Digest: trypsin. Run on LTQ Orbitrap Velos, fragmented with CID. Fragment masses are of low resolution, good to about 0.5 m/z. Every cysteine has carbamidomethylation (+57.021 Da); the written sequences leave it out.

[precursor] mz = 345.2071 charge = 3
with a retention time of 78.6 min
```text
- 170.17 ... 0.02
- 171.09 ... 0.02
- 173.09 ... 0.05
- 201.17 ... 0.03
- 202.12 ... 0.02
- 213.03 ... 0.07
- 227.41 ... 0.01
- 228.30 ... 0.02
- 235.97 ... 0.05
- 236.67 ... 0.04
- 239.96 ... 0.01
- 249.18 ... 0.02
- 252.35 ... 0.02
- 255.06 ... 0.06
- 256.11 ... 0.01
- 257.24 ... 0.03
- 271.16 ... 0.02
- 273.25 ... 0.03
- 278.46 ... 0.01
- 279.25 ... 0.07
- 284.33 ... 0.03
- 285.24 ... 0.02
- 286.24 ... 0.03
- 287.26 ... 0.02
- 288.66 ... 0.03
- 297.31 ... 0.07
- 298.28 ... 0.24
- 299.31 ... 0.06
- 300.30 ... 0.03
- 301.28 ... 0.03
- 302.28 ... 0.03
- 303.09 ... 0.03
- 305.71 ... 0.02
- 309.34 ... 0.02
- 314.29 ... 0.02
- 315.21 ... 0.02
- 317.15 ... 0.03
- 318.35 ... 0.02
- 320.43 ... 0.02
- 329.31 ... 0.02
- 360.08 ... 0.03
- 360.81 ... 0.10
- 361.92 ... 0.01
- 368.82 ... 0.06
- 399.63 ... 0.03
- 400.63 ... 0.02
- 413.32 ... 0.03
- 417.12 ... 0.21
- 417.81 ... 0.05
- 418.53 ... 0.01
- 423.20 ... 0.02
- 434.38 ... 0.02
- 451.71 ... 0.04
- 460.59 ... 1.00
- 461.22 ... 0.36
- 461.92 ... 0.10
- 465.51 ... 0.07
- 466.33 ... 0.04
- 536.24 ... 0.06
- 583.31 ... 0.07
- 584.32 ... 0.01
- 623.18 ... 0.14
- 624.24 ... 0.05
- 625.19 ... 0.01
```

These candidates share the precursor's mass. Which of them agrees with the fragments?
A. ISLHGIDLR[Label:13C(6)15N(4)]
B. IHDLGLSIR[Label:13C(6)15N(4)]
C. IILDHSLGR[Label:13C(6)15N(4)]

A - ISLHGIDLR[Label:13C(6)15N(4)]. Matched ions (b and y): 11 for A, 7 for B and 2 for C.

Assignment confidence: 0.99
Peaks accounted for: 201.17 [b(2)] | 286.24 [a(3)] | 298.28 [y(2)] | 314.29 [b(3)] | 360.81 [y(6)++] | 413.32 [y(3)] | 417.12 [y(7)++] | 460.59 [y(8)++] | 583.31 [y(5)] | 584.32 [y(5) isotope]